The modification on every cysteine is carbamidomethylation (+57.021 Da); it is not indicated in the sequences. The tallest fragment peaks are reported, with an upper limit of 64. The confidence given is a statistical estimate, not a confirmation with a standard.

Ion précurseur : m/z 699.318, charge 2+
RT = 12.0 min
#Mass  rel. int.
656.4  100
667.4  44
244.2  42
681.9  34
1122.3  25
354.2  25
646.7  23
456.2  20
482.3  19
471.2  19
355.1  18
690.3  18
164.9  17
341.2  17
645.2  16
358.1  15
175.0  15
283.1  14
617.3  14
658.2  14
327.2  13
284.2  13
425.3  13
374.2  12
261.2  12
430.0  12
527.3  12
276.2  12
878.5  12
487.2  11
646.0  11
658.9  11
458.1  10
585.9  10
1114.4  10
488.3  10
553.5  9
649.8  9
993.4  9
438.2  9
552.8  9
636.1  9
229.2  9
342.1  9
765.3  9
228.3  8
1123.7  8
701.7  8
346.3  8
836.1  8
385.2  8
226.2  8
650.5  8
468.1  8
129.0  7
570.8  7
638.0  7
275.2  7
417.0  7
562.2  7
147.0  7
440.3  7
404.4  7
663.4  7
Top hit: M(+15.99)QEDLCHIAHK (prob. 99%)
Modifications: oxidation on M1 | Molecular formula: C57H92N18O19S2 | Theoretical neutral mass: 1396.6228 Da | Share of listed intensity explained: 13% | Cleavages seen: 7 of 10 | Source protein: Oxysterol-binding protein-related protein 3 (OSBPL3, Q9H4L5) | Residues: 332-342 | Taxon: Homo sapiens | Precursor neutral mass: 1396.621 Da | Order taken from the database: M1-Q2, C6-H7, I8-A9
Fragment assignments:
mz,ion
129.0,y(1)-H2O
147.0,y(1)
276.2,b(2)
468.1,y(4)
690.3,parent-H2O^2+
765.3,y(6)
878.5,y(7)
993.4,y(8)
1114.4,b(9)
1122.3,y(9)

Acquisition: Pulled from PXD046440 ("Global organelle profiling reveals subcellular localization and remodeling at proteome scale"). Organisms in this study: Homo sapiens and Human coronavirus OC43. Digestion enzyme: trypsin. How were the spectra acquired? On Orbitrap Fusion Lumos, using HCD. Fragment m/z values are accurate only to about 0.5.